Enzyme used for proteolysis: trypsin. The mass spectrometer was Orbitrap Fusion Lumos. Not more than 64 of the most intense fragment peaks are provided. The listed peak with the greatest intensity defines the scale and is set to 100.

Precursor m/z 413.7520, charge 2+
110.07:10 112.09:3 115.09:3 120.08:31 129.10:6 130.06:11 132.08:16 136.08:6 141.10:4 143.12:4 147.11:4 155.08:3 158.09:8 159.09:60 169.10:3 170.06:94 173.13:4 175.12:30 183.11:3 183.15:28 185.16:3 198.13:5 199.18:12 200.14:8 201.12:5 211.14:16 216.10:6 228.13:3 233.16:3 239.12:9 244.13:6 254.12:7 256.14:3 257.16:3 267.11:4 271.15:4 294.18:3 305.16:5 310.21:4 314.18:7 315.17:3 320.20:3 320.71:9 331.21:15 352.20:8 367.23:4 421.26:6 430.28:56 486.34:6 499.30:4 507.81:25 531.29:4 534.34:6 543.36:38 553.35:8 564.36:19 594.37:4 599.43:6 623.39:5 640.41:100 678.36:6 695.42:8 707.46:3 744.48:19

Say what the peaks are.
{"175.12": "y1 +R", "331.21": "y3 +GV", "430.28": "y4 +V", "543.36": "y5 +I", "640.41": "y6 +P", "320.71": "y6^2+", "158.09": "y1-NH3", "257.16": "y2-NH3", "314.18": "y3-NH3", "623.39": "y6-NH3", "256.14": "a2", "183.15": "internal PI-CO", "211.14": "internal PI", "310.21": "internal PIV", "367.23": "internal PIVG", "112.09": "R-NH3 immonium", "159.09": "W immonium"}

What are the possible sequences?
WPIVGVR [firm, 99%]
Probably mixed in: LINRPIIVFR (3+, m/z 414.27): y3 421.26, y4 534.34, b5 594.37, b6 707.46, y6 744.48